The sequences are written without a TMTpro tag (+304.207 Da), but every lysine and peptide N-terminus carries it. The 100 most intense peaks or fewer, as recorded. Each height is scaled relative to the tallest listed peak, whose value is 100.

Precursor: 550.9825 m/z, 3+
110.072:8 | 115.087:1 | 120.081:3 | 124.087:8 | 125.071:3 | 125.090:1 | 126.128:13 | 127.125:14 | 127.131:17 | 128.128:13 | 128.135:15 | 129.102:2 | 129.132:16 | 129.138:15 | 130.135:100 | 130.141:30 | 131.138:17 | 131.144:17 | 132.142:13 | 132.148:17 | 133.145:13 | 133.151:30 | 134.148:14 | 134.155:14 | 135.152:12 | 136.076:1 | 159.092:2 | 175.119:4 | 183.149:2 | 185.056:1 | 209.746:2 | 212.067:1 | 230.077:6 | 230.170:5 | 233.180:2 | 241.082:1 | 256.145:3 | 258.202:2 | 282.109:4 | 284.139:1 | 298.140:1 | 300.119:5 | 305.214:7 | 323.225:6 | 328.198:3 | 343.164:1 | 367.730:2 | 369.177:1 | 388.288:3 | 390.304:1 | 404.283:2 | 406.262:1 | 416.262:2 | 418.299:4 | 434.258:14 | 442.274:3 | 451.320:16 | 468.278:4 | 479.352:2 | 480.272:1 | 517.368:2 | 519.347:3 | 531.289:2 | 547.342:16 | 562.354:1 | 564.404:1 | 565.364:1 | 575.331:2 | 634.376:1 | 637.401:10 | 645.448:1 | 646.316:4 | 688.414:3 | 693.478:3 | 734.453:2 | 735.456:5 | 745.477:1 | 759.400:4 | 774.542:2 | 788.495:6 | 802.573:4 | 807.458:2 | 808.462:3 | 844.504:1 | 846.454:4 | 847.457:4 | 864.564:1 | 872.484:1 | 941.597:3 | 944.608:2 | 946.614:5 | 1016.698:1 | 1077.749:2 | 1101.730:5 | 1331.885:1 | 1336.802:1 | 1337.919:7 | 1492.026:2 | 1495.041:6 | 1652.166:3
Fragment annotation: 451.320 y1, 637.401 y2, 734.453 y3, 367.730 y3++, 434.258 b1, 547.342 b2, 846.454 b5, 406.262 a1, 519.347 a2, 282.109 int(PSD-H2O), 300.119 int(PSD), 159.092 immonium W, 305.214 cleaved tag, 126.128 reporter, 127.125 reporter, 127.131 reporter, 128.128 reporter, 128.135 reporter, 129.132 reporter, 129.138 reporter, 130.135 reporter, 130.141 reporter, 131.138 reporter, 131.144 reporter, 132.142 reporter, 132.148 reporter, 133.145 reporter, 133.151 reporter, 134.148 reporter, 134.155 reporter, 135.152 reporter
Candidate: EIPSDAPWK
Chance of being right: 99%
Not ruled out: none in contention
PTMs: only the fixed ones
Chemical formula: C64[13C]14H121N13[15N]4O21
Theoretical neutral mass: 1649.9274 Da
Precursor mass error: -1.0 ppm
Matched intensity: 71%
Cleavages seen: 6 of 8
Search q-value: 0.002
From protein: Amine oxidase [flavin-containing] B (MAOB, P27338)
Protein's organism: Homo sapiens
Observed mass: 1649.926 Da
Stretches of unproven order: P3-D5

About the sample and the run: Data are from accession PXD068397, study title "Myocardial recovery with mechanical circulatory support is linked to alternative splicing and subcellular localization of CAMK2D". Sample: Homo sapiens. The protein sample was treated with trypsin for digestion. Instrument for these spectra: Q Exactive HF-X. Note that fragments of known charge are reported as if singly charged.